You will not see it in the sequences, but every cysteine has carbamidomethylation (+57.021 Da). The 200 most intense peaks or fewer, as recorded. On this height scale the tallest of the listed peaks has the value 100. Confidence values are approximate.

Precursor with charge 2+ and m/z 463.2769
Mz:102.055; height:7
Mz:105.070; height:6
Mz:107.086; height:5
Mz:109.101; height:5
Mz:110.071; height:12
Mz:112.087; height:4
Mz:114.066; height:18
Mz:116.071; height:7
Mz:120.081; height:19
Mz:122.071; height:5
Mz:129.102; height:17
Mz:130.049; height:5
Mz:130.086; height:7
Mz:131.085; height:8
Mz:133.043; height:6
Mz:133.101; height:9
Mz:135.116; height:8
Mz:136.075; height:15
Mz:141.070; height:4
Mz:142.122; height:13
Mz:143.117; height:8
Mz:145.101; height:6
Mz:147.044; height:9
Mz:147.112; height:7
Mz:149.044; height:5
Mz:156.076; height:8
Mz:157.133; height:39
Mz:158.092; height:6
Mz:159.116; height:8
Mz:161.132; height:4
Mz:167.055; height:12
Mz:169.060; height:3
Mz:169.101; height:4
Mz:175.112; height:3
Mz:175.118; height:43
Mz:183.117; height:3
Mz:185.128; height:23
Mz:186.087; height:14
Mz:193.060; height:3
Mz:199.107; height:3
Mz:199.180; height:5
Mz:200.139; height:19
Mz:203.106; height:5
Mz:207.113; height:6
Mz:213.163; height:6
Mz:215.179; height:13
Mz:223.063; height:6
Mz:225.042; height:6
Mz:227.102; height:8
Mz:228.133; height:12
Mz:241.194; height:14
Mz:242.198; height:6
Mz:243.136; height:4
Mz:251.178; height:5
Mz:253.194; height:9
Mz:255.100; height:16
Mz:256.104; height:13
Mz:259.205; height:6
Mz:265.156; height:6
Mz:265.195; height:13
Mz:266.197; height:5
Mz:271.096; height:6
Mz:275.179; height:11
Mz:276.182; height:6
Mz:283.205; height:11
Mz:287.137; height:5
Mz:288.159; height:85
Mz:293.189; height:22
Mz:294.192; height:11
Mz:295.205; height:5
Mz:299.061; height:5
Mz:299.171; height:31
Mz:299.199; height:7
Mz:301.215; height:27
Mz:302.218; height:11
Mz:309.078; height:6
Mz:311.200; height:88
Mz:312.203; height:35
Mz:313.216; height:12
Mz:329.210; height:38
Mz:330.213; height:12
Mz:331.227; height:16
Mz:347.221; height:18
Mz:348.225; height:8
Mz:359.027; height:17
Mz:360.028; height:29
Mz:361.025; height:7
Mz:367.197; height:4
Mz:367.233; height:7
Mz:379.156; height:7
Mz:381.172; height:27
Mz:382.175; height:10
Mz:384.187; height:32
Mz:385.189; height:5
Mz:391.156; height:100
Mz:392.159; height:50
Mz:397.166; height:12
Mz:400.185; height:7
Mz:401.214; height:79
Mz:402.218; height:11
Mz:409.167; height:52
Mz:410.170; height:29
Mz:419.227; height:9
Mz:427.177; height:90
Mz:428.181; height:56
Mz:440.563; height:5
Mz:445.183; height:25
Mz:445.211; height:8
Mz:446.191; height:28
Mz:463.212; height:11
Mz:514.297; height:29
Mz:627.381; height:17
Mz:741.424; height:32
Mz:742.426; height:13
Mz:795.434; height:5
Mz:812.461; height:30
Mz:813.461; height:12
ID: IANLIPER, near certain
Chemical formula: C41H72N12O12
Precursor mass error: -0.0 ppm
Cleavages seen: 6 of 7
Protein: RCG29588 (Prh1, A6IMC4)
Residues: 225-232
Precursor neutral mass: 924.539 Da
Order not shown by the fragments: P6-E7
Peak assignments: y1 at 175.118, y3 at 401.214, y4 at 514.297, y5 at 627.381, y6 at 741.424, y7 at 812.461, b2 at 185.128, b3 at 299.171, y1-NH3 at 158.092, y2-NH3 at 287.137, y3-NH3 at 384.187, y7-NH3 at 795.434, a2 at 157.133, E immonium at 102.055, R-NH3 immonium at 112.087, y3-NH3 isotope at 385.189, y3 isotope at 402.218, y6 isotope at 742.426, y7 isotope at 813.461

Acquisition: The analysed material came from Rattus norvegicus. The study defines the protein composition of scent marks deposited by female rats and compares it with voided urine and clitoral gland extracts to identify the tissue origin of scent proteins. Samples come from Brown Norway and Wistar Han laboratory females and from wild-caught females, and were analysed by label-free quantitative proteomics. Sample conditions: method: nanoLC-MS/MS, data-dependent acquisition, label-free. The proteins underwent trypsin digestion.